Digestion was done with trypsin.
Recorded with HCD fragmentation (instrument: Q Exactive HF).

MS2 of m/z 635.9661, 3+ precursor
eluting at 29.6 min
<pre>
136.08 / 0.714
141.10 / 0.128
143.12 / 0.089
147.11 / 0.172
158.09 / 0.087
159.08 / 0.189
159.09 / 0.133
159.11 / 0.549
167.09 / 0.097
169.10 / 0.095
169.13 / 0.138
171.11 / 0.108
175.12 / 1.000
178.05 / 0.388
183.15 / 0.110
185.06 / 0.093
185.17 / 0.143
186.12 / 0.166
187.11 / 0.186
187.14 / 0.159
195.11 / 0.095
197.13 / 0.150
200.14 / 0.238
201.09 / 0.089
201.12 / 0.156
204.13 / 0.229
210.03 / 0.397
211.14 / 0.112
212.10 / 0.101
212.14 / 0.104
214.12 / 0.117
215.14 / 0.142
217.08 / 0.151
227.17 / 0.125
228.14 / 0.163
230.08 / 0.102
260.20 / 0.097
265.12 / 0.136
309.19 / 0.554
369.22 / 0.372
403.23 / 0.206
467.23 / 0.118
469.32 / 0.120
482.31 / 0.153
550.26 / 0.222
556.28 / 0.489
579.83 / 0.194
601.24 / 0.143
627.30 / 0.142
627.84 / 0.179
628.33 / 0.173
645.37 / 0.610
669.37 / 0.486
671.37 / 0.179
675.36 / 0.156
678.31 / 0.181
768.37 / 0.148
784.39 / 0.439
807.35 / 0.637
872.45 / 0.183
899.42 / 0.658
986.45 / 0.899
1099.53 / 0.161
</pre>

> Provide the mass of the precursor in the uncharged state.
It is 1904.876 Da, since (m/z − 1.00728) × 3 gives that value.

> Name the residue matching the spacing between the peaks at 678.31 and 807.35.
A residue mass of 129.04, that of glutamate (E), matches the observed gap of 129.04.

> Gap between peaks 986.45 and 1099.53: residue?
Observed difference: 113.08. Matching residue: leucine or isoleucine (L/I). Residue mass: 113.08.

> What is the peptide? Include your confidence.
KEYEQELSDDLH(+15.99)VER 90%

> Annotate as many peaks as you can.
y_1 175.12
y_8 986.45
imm Y 136.08
y_7 899.42
b_6 807.35
y_4 556.28
y_5 669.37
y_6 784.39
y_13^3 550.26
y_3 403.23
b_5 678.31
y_9 1099.53
internal LS 201.12
y_1-NH3 158.09